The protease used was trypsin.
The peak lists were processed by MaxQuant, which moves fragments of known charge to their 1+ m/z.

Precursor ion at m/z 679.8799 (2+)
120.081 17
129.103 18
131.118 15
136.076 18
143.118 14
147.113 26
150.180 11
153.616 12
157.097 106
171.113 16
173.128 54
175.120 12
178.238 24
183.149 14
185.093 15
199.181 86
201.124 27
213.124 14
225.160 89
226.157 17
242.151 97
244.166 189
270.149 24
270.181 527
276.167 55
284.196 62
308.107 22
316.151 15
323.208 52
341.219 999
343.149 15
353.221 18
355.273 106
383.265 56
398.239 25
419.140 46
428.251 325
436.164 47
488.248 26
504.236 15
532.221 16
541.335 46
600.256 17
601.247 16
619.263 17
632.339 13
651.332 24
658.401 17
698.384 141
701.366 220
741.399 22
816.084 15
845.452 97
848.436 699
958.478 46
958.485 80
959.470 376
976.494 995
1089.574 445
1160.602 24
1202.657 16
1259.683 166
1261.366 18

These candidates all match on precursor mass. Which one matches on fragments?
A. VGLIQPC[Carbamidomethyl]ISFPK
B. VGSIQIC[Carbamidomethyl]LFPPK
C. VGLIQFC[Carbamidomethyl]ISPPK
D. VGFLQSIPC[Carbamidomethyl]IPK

VGLIQFC[Carbamidomethyl]ISPPK, labeled C. Compare the matched b and y ions: 10 for A, 6 for B, 14 for C and 6 for D.

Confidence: almost certain, 99%
Peak labels:
m/z 120.081: imm. F
m/z 129.103: a2
m/z 143.118: int(GL-CO)
m/z 147.113: y1
m/z 157.097: b2
m/z 171.113: int(GL)
m/z 173.128: int(IS-CO)
m/z 185.093: int(SP)
m/z 201.124: int(IS)
m/z 226.157: y2-H2O
m/z 242.151: int(IQ)
m/z 244.166: y2
m/z 270.181: b3
m/z 284.196: int(GLI)
m/z 308.107: int(FC[Carbamidomethyl])
m/z 323.208: y3-H2O
m/z 341.219: y3
m/z 355.273: a4
m/z 383.265: b4
m/z 428.251: y4
m/z 436.164: int(QFC[Carbamidomethyl])
m/z 541.335: y5
m/z 701.366: y6
m/z 848.436: y7
m/z 958.478: y8-H2O
m/z 959.470: y8-NH3
m/z 976.494: y8
m/z 1089.574: y9
m/z 1202.657: y10
m/z 1259.683: y11